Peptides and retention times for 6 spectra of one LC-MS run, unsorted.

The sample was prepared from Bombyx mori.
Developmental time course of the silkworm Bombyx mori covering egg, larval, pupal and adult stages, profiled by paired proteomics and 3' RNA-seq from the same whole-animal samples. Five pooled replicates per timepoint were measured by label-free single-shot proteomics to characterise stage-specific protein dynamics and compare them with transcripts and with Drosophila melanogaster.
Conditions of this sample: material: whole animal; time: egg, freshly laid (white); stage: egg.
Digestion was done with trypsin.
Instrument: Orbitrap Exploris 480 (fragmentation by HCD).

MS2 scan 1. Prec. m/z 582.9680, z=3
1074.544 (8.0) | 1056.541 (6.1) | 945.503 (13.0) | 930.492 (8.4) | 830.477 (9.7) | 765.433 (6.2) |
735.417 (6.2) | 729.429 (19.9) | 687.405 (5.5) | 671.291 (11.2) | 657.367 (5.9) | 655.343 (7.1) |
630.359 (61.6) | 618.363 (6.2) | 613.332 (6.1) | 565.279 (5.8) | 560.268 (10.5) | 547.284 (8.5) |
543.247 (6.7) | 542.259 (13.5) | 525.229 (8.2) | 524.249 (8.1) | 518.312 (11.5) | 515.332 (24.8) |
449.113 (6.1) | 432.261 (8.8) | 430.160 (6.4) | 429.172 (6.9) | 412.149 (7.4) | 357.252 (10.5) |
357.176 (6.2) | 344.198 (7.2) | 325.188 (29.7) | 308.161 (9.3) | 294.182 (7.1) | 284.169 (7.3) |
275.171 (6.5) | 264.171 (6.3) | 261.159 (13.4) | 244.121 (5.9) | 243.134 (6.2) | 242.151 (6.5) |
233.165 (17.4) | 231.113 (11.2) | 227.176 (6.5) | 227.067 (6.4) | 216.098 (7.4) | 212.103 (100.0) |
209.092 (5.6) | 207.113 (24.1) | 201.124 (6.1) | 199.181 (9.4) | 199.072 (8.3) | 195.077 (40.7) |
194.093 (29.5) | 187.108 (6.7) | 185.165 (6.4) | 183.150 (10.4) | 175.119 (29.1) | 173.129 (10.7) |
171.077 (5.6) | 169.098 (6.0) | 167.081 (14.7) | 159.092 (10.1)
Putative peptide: QSSGSIIEDTVN[+0.9840]NLIR 98%
Identified fragments: 630.36 (y(5)) | 175.12 (y(1)) | 515.33 (y(4)) | 729.43 (y(6)) | 542.26 (b(6)-18) | 945.50 (y(8)) | 560.27 (b(6)) | 830.48 (y(7)) | 199.07 (b(2)-17) | 1074.54 (y(9)) | 216.10 (b(2)) | 655.34 (b(7)-18) | 429.17 (b(5)-18) | 543.25 (b(6)-17) | 430.16 (b(5)-17) | 613.33 (y(5)-17) | 1056.54 (y(9)-18)
tR = 86.5 min

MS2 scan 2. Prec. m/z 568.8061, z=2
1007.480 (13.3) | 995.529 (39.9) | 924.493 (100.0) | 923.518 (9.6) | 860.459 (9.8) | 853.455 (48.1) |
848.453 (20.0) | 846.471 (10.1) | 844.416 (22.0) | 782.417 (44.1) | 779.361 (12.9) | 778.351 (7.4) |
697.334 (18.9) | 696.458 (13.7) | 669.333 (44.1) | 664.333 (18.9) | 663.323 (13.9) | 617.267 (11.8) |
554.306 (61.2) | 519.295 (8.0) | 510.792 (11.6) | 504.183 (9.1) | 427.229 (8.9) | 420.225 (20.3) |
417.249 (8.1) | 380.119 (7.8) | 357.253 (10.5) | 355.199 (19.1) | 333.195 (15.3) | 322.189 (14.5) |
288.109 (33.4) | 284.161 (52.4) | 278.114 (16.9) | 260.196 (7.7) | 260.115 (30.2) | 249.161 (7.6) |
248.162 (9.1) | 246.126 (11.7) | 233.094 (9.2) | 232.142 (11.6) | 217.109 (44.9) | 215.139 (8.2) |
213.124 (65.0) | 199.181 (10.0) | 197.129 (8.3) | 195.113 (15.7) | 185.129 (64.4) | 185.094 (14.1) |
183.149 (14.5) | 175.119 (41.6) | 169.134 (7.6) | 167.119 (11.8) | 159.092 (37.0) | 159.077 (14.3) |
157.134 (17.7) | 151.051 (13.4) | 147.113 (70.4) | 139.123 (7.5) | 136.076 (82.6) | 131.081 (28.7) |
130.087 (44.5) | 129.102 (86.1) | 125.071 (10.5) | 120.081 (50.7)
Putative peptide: [+42.0106]-VAAAIDHLER 85%
Identified fragments: 924.49 (y(8)) | 213.12 (b(2)) | 185.13 (a(2)) | 554.31 (y(4)) | 284.16 (b(3)) | 853.46 (y(7)) | 782.42 (y(6)) | 669.33 (y(5)) | 175.12 (y(1)) | 995.53 (y(9)) | 355.20 (b(4)) | 195.11 (b(2)-18) | 427.23 (y(7)^2) | 417.25 (y(3))
tR = 74.9 min

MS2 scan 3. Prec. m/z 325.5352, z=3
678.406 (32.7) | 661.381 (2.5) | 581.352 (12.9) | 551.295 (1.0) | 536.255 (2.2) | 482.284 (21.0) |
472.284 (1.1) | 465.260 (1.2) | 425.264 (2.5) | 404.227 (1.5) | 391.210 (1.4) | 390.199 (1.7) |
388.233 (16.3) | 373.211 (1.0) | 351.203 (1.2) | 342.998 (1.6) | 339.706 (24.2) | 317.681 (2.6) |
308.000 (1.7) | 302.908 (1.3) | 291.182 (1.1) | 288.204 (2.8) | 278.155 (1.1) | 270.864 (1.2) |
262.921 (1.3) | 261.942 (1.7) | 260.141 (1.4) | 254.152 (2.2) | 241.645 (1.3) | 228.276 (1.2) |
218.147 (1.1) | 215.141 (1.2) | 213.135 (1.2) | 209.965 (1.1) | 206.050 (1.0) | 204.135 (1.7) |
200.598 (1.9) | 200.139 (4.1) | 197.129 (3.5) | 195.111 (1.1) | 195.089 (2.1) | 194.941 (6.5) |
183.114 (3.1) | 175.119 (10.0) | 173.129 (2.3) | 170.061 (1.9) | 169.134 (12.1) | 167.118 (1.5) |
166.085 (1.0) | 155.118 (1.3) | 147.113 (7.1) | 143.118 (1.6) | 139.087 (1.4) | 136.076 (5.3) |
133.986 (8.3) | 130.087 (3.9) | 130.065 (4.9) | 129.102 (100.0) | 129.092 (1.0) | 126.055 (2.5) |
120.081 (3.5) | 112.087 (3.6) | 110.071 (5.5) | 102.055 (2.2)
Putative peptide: AKPPVGHLR 99%
Identified fragments: 678.41 (y(6)) | 339.71 (y(6)^2) | 482.28 (y(4)) | 388.23 (y(7)^2) | 581.35 (y(5)) | 175.12 (y(1)) | 110.07 (Imm-H) | 200.14 (b(2)) | 112.09 (Imm-R-17) | 183.11 (b(2)-17) | 288.20 (y(2)) | 425.26 (y(3)) | 661.38 (y(6)-17) | 254.15 (int. PVG) | 391.21 (int. PVGH) | 241.65 (y(4)^2) | 465.26 (y(4)-17) | 351.20 (int. PPVG) | 213.14 (y(3)^2) | 291.18 (y(5)^2)
tR = 24.3 min

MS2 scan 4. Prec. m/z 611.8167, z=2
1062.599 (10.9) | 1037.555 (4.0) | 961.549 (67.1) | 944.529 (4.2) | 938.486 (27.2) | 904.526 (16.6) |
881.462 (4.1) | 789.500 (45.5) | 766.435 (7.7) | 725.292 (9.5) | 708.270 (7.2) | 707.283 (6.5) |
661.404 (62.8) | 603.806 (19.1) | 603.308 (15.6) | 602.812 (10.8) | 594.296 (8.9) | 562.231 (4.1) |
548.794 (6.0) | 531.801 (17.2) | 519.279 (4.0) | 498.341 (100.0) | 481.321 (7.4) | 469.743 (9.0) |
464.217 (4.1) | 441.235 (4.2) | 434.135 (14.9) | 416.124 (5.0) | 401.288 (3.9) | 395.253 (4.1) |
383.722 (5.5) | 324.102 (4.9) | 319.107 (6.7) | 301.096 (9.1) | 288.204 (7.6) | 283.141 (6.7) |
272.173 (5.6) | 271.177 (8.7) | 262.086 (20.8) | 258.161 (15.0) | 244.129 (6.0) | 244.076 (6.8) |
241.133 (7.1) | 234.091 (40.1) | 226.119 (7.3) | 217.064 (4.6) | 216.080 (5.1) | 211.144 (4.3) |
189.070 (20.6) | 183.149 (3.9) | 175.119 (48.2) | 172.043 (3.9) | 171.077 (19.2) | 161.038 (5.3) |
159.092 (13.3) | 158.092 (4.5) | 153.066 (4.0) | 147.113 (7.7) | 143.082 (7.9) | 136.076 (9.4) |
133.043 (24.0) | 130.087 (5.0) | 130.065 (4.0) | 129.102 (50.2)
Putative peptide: C[+57.0215]TGDKYPILR 99%
Identified fragments: 498.34 (y(4)) | 961.55 (y(8)) | 661.40 (y(5)) | 175.12 (y(1)) | 789.50 (y(6)) | 234.09 (a(2)) | 133.04 (a(1)) | 262.09 (b(2)) | 603.81 (p-17^2 iso1) | 531.80 (y(9)^2) | 904.53 (y(7)) | 603.31 (p-17^2) | 434.14 (b(4)) | 1062.60 (y(9)) | 602.81 (p-18^2) | 725.29 (b(6)) | 136.08 (Imm-Y) | 301.10 (b(3)-18) | 271.18 (y(2)-17) | 288.20 (y(2)) | 708.27 (b(6)-17) | 244.08 (b(2)-18) | 319.11 (b(3)) | 707.28 (b(6)-18) | 244.13 (int. DK) | 416.12 (b(4)-18) | 158.09 (y(1)-17) | 211.14 (int. PI) | 944.53 (y(8)-17) | 562.23 (b(5)) | 395.25 (y(6)^2) | 464.22 (int. GDKY) | 401.29 (y(3)) | 183.15 (int. PI-28)
tR = 63.5 min

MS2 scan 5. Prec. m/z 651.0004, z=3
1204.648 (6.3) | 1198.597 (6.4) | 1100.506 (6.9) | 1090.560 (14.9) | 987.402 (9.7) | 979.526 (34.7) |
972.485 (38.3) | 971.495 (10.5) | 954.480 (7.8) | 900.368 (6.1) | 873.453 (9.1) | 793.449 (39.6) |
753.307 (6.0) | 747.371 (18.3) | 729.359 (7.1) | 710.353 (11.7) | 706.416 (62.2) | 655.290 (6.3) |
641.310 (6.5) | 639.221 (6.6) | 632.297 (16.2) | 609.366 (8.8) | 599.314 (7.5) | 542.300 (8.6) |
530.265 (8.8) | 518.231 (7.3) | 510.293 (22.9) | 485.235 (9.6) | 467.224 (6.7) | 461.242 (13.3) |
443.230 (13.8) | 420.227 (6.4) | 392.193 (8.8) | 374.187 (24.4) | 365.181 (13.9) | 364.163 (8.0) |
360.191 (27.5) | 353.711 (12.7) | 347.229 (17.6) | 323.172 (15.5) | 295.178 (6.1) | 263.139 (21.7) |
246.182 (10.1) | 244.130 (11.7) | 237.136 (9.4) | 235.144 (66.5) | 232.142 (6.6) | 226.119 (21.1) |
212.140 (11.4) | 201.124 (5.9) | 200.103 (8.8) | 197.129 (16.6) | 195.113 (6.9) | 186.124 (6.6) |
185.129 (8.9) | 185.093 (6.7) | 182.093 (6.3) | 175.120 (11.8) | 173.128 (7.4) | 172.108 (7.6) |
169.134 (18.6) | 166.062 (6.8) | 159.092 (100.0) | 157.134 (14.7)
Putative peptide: YVDKGSPPQWSPVYTVK 90%
Identified fragments: 159.09 (Imm-W) | 235.14 (a(2)) | 706.42 (y(6)) | 793.45 (y(7)) | 972.49 (b(9)) | 979.53 (y(8)) | 360.19 (int. PVY) | 374.19 (b(7)^2) | 510.29 (y(4)) | 263.14 (b(2)) | 226.12 (int. PQ) | 169.13 (int. PV-28) | 747.37 (b(7)) | 347.23 (y(3)) | 197.13 (int. PV) | 632.30 (b(6)-18) | 323.17 (int. PPQ) | 1090.56 (y(9)-17) | 365.18 (b(7)-18^2) | 461.24 (int. PVYT) | 353.71 (y(6)^2) | 244.13 (int. DK) | 246.18 (y(2)) | 609.37 (y(5)) | 954.48 (b(9)-18) | 173.13 (int. TV-28) | 729.36 (b(7)-18) | 195.11 (int. PP) | 185.09 (int. SP) | 186.12 (int. KG) | 1204.65 (y(10)) | 201.12 (int. TV)
tR = 73.7 min

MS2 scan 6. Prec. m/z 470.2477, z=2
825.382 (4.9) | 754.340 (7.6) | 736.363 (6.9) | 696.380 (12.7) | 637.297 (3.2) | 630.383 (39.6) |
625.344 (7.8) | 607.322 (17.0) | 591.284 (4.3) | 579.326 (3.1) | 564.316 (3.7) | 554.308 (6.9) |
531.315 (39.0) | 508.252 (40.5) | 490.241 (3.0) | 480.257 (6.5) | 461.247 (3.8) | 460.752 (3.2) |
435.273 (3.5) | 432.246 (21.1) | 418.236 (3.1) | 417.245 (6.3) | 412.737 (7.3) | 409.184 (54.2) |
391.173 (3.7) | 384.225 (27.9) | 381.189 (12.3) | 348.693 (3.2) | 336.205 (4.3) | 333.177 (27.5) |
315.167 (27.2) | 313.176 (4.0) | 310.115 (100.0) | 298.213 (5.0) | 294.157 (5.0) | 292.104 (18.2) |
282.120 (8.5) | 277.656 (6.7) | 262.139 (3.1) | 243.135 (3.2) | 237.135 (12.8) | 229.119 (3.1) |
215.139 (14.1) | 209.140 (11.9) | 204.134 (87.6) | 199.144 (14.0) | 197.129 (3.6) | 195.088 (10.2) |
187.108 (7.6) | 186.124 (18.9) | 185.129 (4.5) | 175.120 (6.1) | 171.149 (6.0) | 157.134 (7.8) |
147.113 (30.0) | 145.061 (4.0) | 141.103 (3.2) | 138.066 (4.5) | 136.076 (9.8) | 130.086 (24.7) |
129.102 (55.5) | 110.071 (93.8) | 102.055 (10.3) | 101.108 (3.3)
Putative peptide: DGHVVVEGK 99%
Identified fragments: 310.12 (b(3)) | 110.07 (Imm-H) | 204.13 (y(2)) | 129.10 (y(1)-18) | 409.18 (b(4)) | 508.25 (b(5)) | 630.38 (y(6)) | 531.32 (y(5)) | 147.11 (y(1)) | 384.23 (y(7)^2) | 333.18 (y(3)) | 315.17 (y(3)-18) | 130.09 (y(1)-17) | 432.25 (y(4)) | 186.12 (y(2)-18) | 292.10 (b(3)-18) | 607.32 (b(6)) | 199.14 (int. VV) | 237.14 (int. HV) | 381.19 (a(4)) | 209.14 (int. HV-28) | 102.06 (Imm-E) | 195.09 (int. GH) | 282.12 (a(3)) | 187.11 (y(2)-17) | 412.74 (y(8)^2) | 736.36 (b(7)) | 480.26 (a(5)) | 171.15 (int. VV-28) | 294.16 (int. GHV) | 298.21 (int. VVV) | 336.21 (int. HVV) | 145.06 (a(2)) | 461.25 (p-18^2) | 391.17 (b(4)-18) | 435.27 (int. HVVV) | 101.11 (Imm-K) | 579.33 (a(6)) | 229.12 (int. VE) | 490.24 (b(5)-18)
tR = 37.1 min